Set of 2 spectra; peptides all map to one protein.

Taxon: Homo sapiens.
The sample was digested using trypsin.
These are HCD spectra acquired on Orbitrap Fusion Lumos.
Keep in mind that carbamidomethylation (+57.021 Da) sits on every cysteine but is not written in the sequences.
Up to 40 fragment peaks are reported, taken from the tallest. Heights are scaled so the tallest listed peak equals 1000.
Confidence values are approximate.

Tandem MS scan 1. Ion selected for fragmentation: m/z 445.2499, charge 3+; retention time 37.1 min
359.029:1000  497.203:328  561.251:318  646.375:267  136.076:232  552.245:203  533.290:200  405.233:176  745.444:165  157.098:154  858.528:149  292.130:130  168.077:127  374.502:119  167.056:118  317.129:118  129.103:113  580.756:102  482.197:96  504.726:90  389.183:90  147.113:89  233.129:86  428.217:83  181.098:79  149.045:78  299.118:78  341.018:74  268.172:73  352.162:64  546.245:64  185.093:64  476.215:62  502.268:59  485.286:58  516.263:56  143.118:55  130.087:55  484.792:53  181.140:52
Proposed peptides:
1) SPYQLVLQHSR[Label:13C(6)] (confidence 99%)
Peak identities:
646.38 → y5
136.08 → imm. Y
533.29 → y4
405.23 → y3
745.44 → y6
157.10 → a2
858.53 → y7
389.18 → internal PYQ
268.17 → y2
185.09 → b2
476.22 → b4
502.27 → internal PYQL
485.29 → y8-NH3 2+
516.26 → y4-NH3
484.79 → y8-H2O 2+
181.14 → y1

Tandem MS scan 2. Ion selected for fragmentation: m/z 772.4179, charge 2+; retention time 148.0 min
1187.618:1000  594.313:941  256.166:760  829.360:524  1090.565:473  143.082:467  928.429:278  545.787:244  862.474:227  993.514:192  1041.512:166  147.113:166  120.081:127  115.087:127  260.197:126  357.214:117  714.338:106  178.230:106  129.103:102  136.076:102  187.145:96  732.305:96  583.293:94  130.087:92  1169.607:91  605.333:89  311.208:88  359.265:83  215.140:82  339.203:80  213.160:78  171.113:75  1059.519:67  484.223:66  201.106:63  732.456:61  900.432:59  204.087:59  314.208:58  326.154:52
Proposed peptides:
1) [Carbamyl]-VLTPPMGTVMDVLK (confidence 85%)
2) another sequence or form (confidence 15%)
Peak identities:
1187.62 → y11
594.31 → y11 2+
256.17 → b2
1090.57 → y10
143.08 → b1
545.79 → y10 2+
862.47 → y8
993.51 → y9
147.11 → y1
115.09 → a1
260.20 → y2
357.21 → b3
129.10 → y1-H2O
187.15 → internal LT-CO
583.29 → internal PPMGTV
130.09 → y1-NH3
1169.61 → y11-H2O
605.33 → y5
359.27 → y3
215.14 → internal LT
339.20 → b3-H2O
213.16 → internal VL
484.22 → internal PPMGT
326.15 → internal PPM

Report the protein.
Transforming growth factor-beta-induced protein ig-h3 (TGFBI, Q15582).

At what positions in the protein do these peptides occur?
SPYQLVLQHSR (28-38), VLTPPMGTVMDVLK (497-510).

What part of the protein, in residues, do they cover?
The peptides include 25 of the 683 residues of the protein (4%).